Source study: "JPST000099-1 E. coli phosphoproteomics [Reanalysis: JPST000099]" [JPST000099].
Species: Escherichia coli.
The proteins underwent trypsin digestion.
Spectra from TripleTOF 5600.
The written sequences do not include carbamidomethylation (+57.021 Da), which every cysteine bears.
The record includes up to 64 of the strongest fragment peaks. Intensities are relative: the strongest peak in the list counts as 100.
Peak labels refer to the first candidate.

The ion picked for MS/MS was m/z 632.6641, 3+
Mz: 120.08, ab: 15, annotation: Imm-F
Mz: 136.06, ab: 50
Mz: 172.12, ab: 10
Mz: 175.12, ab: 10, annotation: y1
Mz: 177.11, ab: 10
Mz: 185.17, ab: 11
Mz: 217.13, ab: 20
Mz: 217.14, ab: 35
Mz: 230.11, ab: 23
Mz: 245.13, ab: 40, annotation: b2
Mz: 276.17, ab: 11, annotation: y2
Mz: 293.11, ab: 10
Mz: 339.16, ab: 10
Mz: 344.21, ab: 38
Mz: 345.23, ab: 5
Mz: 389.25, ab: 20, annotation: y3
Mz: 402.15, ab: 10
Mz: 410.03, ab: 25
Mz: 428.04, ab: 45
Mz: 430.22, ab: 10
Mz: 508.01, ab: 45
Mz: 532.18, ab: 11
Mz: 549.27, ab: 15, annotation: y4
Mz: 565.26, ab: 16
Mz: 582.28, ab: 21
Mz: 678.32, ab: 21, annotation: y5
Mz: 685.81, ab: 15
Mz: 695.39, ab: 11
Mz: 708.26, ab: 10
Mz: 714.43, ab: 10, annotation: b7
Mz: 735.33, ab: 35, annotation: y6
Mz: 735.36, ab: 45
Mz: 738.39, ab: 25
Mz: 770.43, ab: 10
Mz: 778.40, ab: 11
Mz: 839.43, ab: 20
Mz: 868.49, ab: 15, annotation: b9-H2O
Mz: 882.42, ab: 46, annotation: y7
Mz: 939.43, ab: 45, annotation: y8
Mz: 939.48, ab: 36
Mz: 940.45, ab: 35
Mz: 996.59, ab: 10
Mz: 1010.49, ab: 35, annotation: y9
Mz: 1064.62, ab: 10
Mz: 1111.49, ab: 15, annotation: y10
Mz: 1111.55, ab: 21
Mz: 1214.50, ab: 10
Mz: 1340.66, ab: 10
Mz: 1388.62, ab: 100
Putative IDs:
1) MIVLVTGATAGFGECITR, high
Calculated monoisotopic mass: 1894.9645 Da
Error: +3.2 ppm
Matched intensity: 30%
Source protein: NADP-dependent 3-hydroxy acid dehydrogenase YdfG (ydfG, Q8X505)
Organism: Escherichia coli
Observed mass: 1894.970 Da